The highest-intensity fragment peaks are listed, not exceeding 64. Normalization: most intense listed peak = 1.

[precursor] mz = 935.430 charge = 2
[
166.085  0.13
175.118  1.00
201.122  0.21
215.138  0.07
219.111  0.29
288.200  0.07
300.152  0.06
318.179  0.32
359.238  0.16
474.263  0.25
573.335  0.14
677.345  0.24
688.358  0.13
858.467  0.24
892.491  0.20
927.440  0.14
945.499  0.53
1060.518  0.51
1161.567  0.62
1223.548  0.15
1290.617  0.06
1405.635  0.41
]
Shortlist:
1. FAVM[Oxidation]DETDSGLDVDALR | 0.99
Modifications: oxidation on M4
Elemental formula: C78H124N20O31S
Bond coverage: 14 of 16
Precursor neutral mass: 1868.845 Da
Order taken from the database: F1-A2, G10-L11
Explained peaks: 175.118 -> y1, 288.200 -> y2, 359.238 -> y3, 474.263 -> y4, 573.335 -> y5, 688.358 -> y6, 858.467 -> y8, 945.499 -> y9, 1060.518 -> y10, 1161.567 -> y11, 1290.617 -> y12, 1405.635 -> y13, 219.111 -> b2, 318.179 -> b3, 300.152 -> internal DAL

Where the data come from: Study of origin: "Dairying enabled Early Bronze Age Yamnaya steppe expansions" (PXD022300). Sample details: organism: Homo sapiens; material: dental calculus (ancient). The peptides result from digestion with trypsin. Run on Q Exactive HF.